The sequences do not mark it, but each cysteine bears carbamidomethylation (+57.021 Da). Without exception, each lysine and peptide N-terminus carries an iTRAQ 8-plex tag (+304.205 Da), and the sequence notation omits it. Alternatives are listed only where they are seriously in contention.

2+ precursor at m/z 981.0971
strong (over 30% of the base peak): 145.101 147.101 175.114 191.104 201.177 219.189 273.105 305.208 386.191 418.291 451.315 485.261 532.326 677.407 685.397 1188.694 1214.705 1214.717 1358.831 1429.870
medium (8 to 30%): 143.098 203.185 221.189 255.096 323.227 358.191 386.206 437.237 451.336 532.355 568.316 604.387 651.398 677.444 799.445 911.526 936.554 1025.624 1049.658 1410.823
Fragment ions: b1 418.291, y11++ 651.398, y6 685.397, y7 799.445, b6 936.554, y9 1025.624, y10 1188.694
Likeliest peptide: INAGIYLLNPSVLNR
Conf.: probable
Mass error: +19.6 ppm; Bonds covered: 6 of 14; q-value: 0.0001; Measured neutral mass: 1960.180 Da

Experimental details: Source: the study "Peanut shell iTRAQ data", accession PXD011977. The material is from Arachis hypogaea. Conditions of this sample: run type: fraction series; material: shell; extract: high-pH reversed-phase peptide fraction; itraq channels: mixed treatment conditions. Proteolysis was carried out with trypsin. Instrument for these spectra: TripleTOF 5600.